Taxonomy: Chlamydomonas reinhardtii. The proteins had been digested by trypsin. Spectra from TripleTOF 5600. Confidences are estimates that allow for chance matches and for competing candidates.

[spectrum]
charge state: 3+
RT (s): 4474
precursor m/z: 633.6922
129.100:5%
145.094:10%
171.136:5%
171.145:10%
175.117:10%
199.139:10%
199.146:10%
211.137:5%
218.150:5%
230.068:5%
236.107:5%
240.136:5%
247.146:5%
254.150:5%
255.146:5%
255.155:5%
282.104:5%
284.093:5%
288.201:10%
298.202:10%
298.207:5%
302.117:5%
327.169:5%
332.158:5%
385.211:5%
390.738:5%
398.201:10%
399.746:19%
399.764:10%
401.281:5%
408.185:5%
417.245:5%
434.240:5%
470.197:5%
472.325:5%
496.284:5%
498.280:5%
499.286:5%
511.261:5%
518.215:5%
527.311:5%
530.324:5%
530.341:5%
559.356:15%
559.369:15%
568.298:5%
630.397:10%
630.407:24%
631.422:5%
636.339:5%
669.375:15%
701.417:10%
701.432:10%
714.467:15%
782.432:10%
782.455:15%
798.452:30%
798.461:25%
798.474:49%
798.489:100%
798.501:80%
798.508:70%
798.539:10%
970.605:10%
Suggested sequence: VVVGQDALM[+15.9949]ATPAASALIR
Assignment confidence: high
Formula: C82H143N23O26S; Calculated monoisotopic mass: 1898.0295 Da; Mass error: +13.3 ppm; Intensity explained: 29%; Backbone bonds with an ion: 11 of 18; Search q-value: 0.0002; Protein match: phosphoglucomutase (alpha-D-glucose-1,6-bisphosphate-dependent) (CHLRE_06g278210v5, A8J8Z1); Location: 127-145; Organism: Chlamydomonas reinhardtii; Neutral mass: 1898.055 Da; Order taken from the database: G4-L8, M9-T11
Matched peaks: 798.49 -> y8; 399.75 -> y8^2; 559.36 -> y5; 175.12 -> y1; 199.15 -> b2; 288.20 -> y2; 398.20 -> PAASA internal; 630.40 -> y6; 701.43 -> y7; 782.43 -> b8; 240.14 -> PAA internal; 298.21 -> b3; 327.17 -> PAAS internal; 390.74 -> y8-H2O^2; 401.28 -> y3; 472.33 -> y4